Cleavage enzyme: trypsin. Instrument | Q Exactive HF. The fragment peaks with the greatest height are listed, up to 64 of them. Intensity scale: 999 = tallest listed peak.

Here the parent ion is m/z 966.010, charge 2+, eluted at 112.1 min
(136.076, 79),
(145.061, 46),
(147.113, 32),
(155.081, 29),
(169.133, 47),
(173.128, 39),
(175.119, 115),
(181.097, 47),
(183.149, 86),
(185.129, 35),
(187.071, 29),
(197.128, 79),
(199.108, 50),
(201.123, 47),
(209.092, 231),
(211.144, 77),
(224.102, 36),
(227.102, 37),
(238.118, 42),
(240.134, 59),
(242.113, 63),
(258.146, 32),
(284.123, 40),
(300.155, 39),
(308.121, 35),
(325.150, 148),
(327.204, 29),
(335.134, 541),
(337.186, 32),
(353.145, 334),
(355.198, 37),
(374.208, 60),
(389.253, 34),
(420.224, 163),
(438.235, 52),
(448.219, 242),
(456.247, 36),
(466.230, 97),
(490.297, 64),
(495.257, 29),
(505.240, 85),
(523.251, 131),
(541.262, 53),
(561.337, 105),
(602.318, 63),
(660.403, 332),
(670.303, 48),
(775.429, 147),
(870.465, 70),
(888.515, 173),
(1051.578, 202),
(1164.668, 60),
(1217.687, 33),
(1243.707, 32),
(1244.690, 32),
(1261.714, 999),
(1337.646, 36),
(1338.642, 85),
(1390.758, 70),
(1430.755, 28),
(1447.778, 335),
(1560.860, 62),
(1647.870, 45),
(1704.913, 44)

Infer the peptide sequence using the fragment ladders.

From precursor m/z 966.010 and charge 2+, the neutral mass comes to 1930.005 Da.

Beginning at water plus a proton (19.018), read the y ions from the C-terminus:
y1 175.119: +156.101 = R
y3 389.253: +214.134 = a mass that would fit L/I + T
y4 490.297: +101.044 = T
y5 561.337: +71.040 = A
y6 660.403: +99.066 = V
y7 775.429: +115.026 = D
y8 888.515: +113.086 = L/I
y9 1051.578: +163.063 = Y
y10 1164.668: +113.090 = L/I
y11 1261.714: +97.046 = P
y12 1390.758: +129.044 = E
y13 1447.778: +57.020 = G
y14 1560.860: +113.082 = L/I
y16 1704.913: +144.053 = a mass that would fit G + S
Gap from the last y ion to MH+: 226.10 = a mass that would fit E + P

Take a proton (1.007) as the start and read the b series from the N-terminus:
b2 227.102: +226.095 = a mass that would fit E + P
b3 284.123: +57.021 = G
b? 541.262: +257.139 = a mass that would fit E + K, or R + T
b? 670.303: +129.041 = E

Across the two ladders, b 284.123 to the complement of y 1560.860: 87.04 = S

Together the steps give {226.095}GSLGEPLYLDVAT{214.134}R, with each open stretch written as its mass. L is written for L/I.

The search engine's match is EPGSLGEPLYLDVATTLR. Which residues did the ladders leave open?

EP weighs 226.095, for the gap of 226.095.
TL weighs 214.132, for the gap of 214.134.
Its calculated mass is 1930.005 Da, and the precursor gives 1930.005.

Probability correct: 99%
Assigned peaks: 175.12 y(1), 389.25 y(3), 490.30 y(4), 561.34 y(5), 660.40 y(6), 775.43 y(7), 888.52 y(8), 1051.58 y(9), 1164.67 y(10), 1261.71 y(11), 1390.76 y(12), 1447.78 y(13), 1560.86 y(14), 1704.91 y(16), 227.10 b(2), 284.12 b(3), 541.26 b(6), 670.30 b(7), 1243.71 y(11)-H2O, 1244.69 y(11)-NH3, 1430.76 y(13)-NH3, 209.09 b(2)-H2O, 353.15 b(4)-H2O, 466.23 b(5)-H2O, 523.25 b(6)-H2O, 199.11 a(2), 145.06 int GS, 155.08 int PG, 173.13 int SL-CO, 183.15 int PL-CO, 187.07 int GE, 201.12 int SL, 211.14 int PL, 224.10 int PGS-H2O, 240.13 int GSL-H2O, 242.11 int PGS, 258.15 int GSL, 300.16 int LGE, 355.20 int PGSL, 374.21 int PLY, 602.32 int PLYLD, 136.08 imm. Y